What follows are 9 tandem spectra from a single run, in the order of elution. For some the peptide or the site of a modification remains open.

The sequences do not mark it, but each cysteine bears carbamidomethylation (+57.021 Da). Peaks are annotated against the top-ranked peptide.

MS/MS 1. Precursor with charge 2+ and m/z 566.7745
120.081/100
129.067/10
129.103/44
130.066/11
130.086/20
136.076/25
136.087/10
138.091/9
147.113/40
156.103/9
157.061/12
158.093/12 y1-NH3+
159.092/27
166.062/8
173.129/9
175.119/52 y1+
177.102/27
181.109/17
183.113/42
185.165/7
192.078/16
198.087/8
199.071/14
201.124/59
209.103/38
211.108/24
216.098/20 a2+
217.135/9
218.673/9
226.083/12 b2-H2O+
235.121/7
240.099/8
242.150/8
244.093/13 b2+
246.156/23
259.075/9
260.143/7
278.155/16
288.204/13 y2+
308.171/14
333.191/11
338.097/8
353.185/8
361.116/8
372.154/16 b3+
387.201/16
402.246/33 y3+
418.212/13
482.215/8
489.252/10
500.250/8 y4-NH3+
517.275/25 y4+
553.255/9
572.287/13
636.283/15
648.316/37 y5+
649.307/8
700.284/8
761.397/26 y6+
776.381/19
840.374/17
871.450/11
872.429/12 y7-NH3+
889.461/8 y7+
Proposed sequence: NEQLMN[+0.9840]NIR
How sure: 90%
Not ruled out: NEQLMNN[+0.9840]IR (10%)
The doubt is over which residue is modified.
Modifications: deamidation on N6
Molecular formula: C45H77N15O17S

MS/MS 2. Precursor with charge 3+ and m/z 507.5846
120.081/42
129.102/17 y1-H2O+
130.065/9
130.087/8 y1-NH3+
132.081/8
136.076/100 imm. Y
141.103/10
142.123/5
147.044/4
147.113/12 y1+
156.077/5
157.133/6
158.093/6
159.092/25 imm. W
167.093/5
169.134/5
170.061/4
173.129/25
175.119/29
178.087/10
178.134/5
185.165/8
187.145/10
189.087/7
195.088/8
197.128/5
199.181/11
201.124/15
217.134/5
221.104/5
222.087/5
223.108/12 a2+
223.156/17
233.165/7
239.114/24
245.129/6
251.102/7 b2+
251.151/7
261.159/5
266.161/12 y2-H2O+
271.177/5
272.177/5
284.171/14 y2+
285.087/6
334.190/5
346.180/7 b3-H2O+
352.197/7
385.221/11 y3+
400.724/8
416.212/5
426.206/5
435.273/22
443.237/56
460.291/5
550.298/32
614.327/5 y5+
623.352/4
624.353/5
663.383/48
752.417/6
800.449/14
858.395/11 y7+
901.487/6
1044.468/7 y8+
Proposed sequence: YSIIWDETQTHK
How sure: 95%
Modifications: none
Molecular formula: C69H101N17O22

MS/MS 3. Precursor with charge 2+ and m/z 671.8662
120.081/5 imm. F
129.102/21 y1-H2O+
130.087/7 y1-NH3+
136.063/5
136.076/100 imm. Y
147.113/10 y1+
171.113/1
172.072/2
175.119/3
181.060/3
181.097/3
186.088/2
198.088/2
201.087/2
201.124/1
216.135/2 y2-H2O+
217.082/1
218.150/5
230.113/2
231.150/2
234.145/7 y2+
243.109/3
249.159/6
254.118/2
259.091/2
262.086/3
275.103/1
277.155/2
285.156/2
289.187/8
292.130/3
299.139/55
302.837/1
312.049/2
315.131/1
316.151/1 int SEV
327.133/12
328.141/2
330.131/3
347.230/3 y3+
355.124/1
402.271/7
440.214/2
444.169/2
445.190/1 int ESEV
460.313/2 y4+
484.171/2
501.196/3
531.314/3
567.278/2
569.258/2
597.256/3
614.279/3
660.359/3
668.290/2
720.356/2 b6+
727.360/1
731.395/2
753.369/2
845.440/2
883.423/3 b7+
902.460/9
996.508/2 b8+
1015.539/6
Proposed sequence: KFESEVYILSK
How sure: 70%

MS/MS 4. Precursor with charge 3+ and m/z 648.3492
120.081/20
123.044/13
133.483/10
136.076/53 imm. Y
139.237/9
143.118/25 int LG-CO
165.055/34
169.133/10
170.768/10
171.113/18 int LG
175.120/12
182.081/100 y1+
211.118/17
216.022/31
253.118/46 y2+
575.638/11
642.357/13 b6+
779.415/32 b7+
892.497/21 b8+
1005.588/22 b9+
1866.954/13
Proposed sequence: RPSISTHLLGSNASGIVAY
How sure: 90%
Modifications: none
Molecular formula: C85H139N25O27

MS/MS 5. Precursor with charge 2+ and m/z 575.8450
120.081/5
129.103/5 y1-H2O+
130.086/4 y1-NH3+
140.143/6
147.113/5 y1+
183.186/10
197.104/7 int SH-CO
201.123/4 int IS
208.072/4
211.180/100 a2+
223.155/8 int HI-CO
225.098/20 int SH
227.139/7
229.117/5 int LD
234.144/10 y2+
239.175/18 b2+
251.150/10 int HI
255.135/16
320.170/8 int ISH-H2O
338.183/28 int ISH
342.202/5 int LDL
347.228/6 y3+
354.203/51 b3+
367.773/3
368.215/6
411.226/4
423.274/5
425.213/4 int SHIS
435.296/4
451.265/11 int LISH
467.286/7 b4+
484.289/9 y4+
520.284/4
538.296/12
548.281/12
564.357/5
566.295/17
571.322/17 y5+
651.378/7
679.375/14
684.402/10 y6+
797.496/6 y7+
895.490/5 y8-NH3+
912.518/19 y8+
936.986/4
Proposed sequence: [+26.0157]-VLDLISHISK
How sure: 85%
Modifications: an acetaldehyde adduct on the N-terminus

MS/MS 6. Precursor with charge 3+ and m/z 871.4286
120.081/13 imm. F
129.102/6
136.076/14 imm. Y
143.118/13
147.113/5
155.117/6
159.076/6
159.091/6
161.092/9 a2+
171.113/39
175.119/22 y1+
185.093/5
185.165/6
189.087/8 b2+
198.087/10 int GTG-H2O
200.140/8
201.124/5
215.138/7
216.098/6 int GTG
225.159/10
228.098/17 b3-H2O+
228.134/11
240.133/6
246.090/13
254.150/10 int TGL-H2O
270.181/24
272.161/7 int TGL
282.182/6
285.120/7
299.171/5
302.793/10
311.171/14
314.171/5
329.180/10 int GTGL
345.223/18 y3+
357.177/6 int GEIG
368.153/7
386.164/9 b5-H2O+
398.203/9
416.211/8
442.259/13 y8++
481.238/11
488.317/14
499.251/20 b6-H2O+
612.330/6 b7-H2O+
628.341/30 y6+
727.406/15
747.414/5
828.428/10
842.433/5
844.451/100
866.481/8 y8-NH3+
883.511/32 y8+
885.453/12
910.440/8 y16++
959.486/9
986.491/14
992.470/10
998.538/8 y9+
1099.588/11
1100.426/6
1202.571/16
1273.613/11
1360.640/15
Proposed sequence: TSGTGLLYATFSHYDDVRPGEIGR
How sure: 90%
Modifications: none
Molecular formula: C115H174N32O38

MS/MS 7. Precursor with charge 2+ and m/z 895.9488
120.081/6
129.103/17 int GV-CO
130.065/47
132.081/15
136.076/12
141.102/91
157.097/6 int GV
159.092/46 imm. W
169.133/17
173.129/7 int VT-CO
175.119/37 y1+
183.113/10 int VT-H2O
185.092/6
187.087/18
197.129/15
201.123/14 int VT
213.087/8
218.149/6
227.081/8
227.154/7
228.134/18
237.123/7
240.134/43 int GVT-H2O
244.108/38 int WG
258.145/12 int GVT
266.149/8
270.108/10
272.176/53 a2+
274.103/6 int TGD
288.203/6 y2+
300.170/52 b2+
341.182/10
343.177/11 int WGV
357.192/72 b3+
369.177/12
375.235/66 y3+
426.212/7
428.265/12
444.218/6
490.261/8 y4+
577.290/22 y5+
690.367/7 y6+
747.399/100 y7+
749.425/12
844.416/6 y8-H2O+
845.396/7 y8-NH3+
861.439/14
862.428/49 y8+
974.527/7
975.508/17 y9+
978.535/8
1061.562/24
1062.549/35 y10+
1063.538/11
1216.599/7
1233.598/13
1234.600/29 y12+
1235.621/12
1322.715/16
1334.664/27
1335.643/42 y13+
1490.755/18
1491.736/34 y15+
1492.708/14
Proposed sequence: IWGVTGDSLN[+0.9840]GLSDSLR
How sure: 98%
Modifications: deamidation on N10
Molecular formula: C77H123N21O28

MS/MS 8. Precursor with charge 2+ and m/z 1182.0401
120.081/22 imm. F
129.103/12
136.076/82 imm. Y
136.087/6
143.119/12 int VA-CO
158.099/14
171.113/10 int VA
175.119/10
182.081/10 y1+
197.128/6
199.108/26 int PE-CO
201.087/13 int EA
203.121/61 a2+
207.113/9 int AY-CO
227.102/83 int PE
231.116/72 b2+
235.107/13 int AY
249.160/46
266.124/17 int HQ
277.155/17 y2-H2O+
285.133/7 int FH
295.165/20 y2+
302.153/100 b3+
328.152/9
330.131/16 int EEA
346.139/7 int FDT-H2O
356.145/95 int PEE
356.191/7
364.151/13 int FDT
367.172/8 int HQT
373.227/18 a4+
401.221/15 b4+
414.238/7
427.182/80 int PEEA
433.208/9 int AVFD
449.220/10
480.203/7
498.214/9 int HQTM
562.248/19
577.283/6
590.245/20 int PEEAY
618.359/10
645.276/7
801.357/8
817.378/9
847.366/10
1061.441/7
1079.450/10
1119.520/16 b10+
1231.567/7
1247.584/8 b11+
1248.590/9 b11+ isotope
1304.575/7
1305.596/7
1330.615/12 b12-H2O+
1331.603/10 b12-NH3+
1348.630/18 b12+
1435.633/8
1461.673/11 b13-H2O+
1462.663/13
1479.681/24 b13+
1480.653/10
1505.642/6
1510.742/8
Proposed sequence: MVAVFDTAFHQTMPEEAYLY
How sure: 90%
Modifications: none
Molecular formula: C109H155N23O32S2

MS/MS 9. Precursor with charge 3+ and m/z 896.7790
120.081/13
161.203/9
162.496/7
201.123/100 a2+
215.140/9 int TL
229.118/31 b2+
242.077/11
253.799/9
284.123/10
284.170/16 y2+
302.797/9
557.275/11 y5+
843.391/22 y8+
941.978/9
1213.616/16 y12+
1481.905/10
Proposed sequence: DLMN[+0.9840]GSVTLMGELLGSIINATGTDHK
How sure: 60%

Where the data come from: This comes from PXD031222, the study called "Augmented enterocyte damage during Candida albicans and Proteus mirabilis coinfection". Organisms in this study: Candida albicans and Proteus mirabilis HI4320. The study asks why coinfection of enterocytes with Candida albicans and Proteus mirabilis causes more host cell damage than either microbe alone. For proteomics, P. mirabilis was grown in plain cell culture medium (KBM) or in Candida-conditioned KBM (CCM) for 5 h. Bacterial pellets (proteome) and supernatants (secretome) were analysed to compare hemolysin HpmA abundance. Sample conditions: strain: HI4320; medium: KBM cell culture medium; treatment: none (unconditioned medium); time: 5 h. The proteins underwent trypsin digestion. The experiment used Q Exactive HF as its mass spectrometer.